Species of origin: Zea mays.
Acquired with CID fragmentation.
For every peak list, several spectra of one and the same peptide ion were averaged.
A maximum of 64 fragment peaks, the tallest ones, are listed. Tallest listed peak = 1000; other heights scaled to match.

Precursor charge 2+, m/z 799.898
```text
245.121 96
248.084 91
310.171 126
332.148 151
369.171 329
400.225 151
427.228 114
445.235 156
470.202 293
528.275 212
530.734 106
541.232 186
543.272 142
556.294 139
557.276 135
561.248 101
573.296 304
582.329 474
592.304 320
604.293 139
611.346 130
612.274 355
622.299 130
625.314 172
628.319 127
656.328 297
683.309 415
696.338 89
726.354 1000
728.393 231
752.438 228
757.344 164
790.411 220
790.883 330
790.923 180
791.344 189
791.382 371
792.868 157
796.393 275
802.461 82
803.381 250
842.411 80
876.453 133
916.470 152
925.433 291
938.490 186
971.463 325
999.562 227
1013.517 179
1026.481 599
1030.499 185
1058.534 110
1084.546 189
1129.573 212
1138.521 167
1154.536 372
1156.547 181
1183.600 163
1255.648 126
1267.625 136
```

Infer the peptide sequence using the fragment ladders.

Converting the precursor at m/z 799.898 (2+) to neutral mass gives 1597.781 Da.

The y series is read from the C-terminus and starts from water plus a proton (19.018):
y2 310.171: +291.153 = possibly K + Y
y? 470.202: +160.031 = possibly C + G
y? 541.232: +71.030 = A
y? 612.274: +71.042 = A
y? 683.309: +71.035 = A
y? 796.393: +113.084 = L/I
y? 925.433: +129.040 = E
y? 1026.481: +101.048 = T
y? 1154.536: +128.055 = Q
y? 1267.625: +113.089 = L/I
Last y ion to whole peptide (MH+): 331.16 = a gap, left open

Take a proton (1.007) as the start and read the b series from the N-terminus:
b2 245.121: +244.114 = possibly F + P, or L/I + M
b4 445.235: +200.114 = possibly L/I + S, or T + V
b5 573.296: +128.061 = Q
b7 803.381: +230.085 = possibly E + T
b8 916.470: +113.089 = L/I
b10 1058.534: +142.064 = perhaps A + A
b11 1129.573: +71.039 = A
From the end of the b ladder to the whole peptide (MH+, less water): 451.21 = a gap, left open

From b 245.121, y 1267.625 and the neutral mass: 87.05 = S

So far the sequence reads (244.114 Da)SLQTELAAA(160.031 Da)(291.153 Da), with masses in place of the unread parts. Read L as L or I.

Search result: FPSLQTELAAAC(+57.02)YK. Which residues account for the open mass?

244.114 = FP (calculated 244.121)
160.031 = C(+57.02) (calculated 160.031)
291.153 = YK (calculated 291.158)
Whole peptide: calculated 1597.781 Da, measured 1597.781.

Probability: 99%
Marked peaks: 726.354 y(13)++, 1026.481 y(9), 683.309 y(6), 1154.536 y(10), 791.382 p-NH3++, 612.274 y(5), 790.883 p-H2O++, 573.296 b(5), 656.328 b(6)-H2O, 470.202 y(3), 925.433 y(8), 796.393 y(7), 803.381 b(7), 1129.573 b(11), 541.232 y(4), 625.314 y(11)-H2O++, 445.235 b(4), 916.470 b(8), 1267.625 y(11), 310.171 y(2), 427.228 b(4)-H2O, 1058.534 b(10), 245.121 b(2)